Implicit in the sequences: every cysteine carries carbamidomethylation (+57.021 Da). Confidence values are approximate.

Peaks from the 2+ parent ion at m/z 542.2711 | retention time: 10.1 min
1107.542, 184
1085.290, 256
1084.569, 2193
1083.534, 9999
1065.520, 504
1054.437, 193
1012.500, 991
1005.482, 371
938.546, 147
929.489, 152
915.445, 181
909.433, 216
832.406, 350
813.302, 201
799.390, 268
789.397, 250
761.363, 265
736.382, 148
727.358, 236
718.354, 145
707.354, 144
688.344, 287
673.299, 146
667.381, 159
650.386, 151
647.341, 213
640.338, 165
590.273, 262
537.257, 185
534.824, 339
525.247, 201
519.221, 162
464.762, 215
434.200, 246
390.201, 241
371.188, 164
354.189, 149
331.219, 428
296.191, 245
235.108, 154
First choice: AYAAGFGDRR 0.90
Modifications: none
Molecular formula: C47H70N16O14
Mass error: +1.8 ppm
Intensity explained: 60%
Bonds covered: 6 of 9
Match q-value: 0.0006
Protein match: Tenascin (TNC, P24821)
Location: 2042-2051
Protein's organism: Homo sapiens
Peak annotations: 235.108: b2+ | 331.219: y2+ | 354.189: y6++ | 434.200: b5+ | 707.354: y6+ | 761.363: y7-NH3+ | 832.406: y8-NH3+ | 909.433: b9+ | 1012.500: y9+ | 1083.534: prec+

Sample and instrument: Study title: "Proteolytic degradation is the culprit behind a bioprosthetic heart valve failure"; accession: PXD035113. The material is from Homo sapiens. Proteolysis: trypsin. Measured on maXis.